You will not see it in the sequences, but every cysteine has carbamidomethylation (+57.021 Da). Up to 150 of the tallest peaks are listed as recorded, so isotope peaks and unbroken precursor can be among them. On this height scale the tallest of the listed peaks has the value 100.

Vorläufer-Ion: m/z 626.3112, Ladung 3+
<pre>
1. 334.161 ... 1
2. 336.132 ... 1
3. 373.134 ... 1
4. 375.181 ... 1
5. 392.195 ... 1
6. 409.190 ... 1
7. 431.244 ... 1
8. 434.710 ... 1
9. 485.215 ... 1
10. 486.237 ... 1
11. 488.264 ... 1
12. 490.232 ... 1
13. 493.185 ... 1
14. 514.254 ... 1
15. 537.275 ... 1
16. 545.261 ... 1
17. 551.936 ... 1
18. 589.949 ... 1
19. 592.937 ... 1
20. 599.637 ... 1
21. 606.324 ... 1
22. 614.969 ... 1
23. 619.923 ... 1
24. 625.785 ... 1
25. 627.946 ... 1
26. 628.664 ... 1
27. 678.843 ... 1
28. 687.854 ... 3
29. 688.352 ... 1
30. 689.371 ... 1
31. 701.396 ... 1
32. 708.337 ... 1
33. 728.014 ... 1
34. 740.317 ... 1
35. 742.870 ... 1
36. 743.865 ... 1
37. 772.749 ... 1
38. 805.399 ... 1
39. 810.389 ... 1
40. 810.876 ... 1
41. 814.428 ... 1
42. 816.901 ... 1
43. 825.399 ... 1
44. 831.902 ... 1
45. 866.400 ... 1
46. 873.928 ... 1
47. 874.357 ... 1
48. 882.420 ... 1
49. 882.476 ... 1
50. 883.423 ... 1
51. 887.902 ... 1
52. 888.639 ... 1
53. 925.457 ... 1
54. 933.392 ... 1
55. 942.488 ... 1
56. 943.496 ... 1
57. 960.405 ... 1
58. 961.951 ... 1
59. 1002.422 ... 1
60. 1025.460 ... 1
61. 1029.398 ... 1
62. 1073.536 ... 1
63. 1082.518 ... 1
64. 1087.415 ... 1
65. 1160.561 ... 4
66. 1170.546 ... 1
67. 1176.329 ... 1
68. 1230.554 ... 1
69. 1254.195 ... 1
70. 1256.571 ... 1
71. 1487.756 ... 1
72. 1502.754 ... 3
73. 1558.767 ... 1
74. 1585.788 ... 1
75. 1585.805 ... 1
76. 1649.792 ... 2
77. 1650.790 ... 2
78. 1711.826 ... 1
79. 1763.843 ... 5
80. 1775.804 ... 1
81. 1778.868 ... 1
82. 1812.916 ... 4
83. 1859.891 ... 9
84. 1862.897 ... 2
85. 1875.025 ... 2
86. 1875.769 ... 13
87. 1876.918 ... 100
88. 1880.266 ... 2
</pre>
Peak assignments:
y7: 814.43
y8 +Q: 942.49
y9 +M: 1073.54
y9++: 537.28
y10 +S: 1160.56
y11++ +K(+86.04): 687.85
y12 +Q: 1502.75
y13 +M(+15.99): 1649.79
y13++: 825.40
y14 +N: 1763.84
y14++: 882.42
y8-NH3: 925.46
y11-H2O++: 678.84
y12-H2O++: 742.87
y13-CH4SO: 1585.79
b4-H2O: 485.22
precursor: 1876.92
y11++ isotope: 688.35
y13 isotope: 1650.79
Proposed peptide: LNM(+15.99)QK(+86.04)SMQNHAAVFR (low, 40%); else something unlisted (low, 60%)

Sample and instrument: This one is from Mus musculus. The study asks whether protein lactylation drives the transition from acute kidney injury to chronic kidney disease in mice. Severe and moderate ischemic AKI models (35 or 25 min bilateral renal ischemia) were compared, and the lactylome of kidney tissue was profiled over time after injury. Sample details: material: kidney. Protease for the digest: trypsin. For these measurements the instrument was timsTOF Pro. Fragments with a clear isotope pattern were recalculated as singly charged ions.